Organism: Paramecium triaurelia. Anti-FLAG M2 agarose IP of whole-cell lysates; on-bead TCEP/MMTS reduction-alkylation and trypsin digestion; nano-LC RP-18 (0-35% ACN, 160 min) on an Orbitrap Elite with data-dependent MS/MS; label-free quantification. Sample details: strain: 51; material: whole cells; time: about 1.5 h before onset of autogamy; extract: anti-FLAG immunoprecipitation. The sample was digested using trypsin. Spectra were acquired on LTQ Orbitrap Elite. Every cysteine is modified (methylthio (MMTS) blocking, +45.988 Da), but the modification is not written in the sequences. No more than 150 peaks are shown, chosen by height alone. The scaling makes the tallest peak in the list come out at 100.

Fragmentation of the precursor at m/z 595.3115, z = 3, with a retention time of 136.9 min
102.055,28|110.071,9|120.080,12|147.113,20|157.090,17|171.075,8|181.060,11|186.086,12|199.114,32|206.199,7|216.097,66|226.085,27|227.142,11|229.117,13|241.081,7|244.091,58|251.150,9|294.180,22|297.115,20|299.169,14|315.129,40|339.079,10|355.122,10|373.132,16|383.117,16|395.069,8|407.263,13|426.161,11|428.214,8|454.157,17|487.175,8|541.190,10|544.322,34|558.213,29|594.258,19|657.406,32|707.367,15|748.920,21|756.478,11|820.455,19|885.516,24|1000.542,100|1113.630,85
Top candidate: NEENAIIDEVIHIFK
Probability: 0.99
Elemental formula: C80H126N20O26; Monoisotopic mass: 1782.9152 Da; Bond coverage: 13 of 14; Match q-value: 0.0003; Precursor neutral mass: 1782.913 Da; Residues the ladder does not order: N1-E2
Peak identities:
m/z 147.113: y1+
m/z 294.180: y2+
m/z 407.263: y3+
m/z 544.322: y4+
m/z 657.406: y5+
m/z 756.478: y6+
m/z 885.516: y7+
m/z 1000.542: y8+
m/z 1113.630: y9+
m/z 244.091: b2+
m/z 373.132: b3+
m/z 487.175: b4+
m/z 558.213: b5+
m/z 226.085: b2-H2O+
m/z 355.122: b3-H2O+
m/z 541.190: b5-NH3+
m/z 216.097: a2+
m/z 186.086: int. NA
m/z 229.117: int. ID
m/z 251.150: int. IH
m/z 299.169: int. NAI
m/z 315.129: int. ENA
m/z 428.214: int. ENAI
m/z 102.055: immonium E
m/z 110.071: immonium H
m/z 120.080: immonium F